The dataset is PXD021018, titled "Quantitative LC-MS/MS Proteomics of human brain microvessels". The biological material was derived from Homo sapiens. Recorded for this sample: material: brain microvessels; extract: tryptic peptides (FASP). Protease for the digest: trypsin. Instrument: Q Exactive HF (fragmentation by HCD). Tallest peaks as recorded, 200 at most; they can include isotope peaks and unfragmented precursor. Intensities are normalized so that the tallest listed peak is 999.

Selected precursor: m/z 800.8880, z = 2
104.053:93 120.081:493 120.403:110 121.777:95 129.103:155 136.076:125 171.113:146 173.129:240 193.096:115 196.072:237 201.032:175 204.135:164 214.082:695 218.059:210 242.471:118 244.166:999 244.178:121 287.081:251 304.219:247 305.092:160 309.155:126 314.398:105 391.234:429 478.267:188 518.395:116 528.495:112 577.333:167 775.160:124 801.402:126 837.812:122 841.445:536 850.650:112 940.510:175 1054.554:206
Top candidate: GC[Carbamidomethyl]SLENVYTVSFPK, probability 99%
Modifications: carbamidomethylation on C2
Elemental formula: C71H109N17O23S
Share of listed intensity explained: 54%
Bonds covered: 9 of 13
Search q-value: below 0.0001
Taxon: Homo sapiens
Neutral mass: 1599.761 Da
Order not shown by the fragments: G1-C2, L4-E5, Y8-T9, P13-K14
Fragment ions: 120.081 imm(F), 129.103 y1-H2O, 136.076 imm(Y), 218.059 b2, 244.166 y2, 287.081 b3-H2O, 305.092 b3, 391.234 y3, 478.267 y4, 577.333 y5, 841.445 y7, 940.510 y8, 1054.554 y9